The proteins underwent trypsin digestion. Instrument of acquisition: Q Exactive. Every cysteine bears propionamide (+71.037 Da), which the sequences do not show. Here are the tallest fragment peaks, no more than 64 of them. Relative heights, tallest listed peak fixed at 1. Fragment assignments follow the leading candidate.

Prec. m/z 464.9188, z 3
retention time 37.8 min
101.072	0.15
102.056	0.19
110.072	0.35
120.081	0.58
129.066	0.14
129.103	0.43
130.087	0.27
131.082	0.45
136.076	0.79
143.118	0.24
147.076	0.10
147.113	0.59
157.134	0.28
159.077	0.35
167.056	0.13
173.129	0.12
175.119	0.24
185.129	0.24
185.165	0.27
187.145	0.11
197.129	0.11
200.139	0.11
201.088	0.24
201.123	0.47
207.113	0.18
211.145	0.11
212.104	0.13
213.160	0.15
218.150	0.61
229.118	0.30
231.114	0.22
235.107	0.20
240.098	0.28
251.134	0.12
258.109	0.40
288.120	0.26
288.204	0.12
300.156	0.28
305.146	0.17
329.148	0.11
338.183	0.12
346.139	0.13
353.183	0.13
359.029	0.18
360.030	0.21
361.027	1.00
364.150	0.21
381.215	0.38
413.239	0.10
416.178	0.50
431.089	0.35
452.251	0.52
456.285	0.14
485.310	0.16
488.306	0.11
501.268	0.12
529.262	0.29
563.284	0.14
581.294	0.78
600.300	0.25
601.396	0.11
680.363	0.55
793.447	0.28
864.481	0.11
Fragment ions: 101.07 immonium Q | 102.06 immonium E | 129.10 y1-H2O | 130.09 y1-NH3 | 131.08 a2 | 136.08 immonium Y | 147.11 y1 | 157.13 internal IA-CO | 159.08 b2 | 185.13 internal IA | 185.17 internal LV-CO | 200.14 y2-H2O | 201.09 internal AE | 201.12 y2-NH3 | 207.11 internal AY-CO | 213.16 internal LV | 218.15 y2 | 229.12 internal VE | 235.11 internal AY | 240.10 internal EQ-H2O | 258.11 internal EQ | 288.12 b3 | 300.16 internal VEA | 329.15 internal AEQ | 346.14 internal EAY-H2O | 364.15 internal EAY | 381.22 y3 | 413.24 internal ALVE | 416.18 b4 | 452.25 y4 | 501.27 a5 | 529.26 b5 | 563.28 y5-H2O | 581.29 y5 | 600.30 b6 | 680.36 y6 | 793.45 y7 | 864.48 y8
Likeliest peptide: SAEQIALVEAYAK (prob. 0.99)
Calculated monoisotopic mass: 1391.7296 Da; Precursor mass error: +3.5 ppm; Backbone bonds with an ion: 11 of 12; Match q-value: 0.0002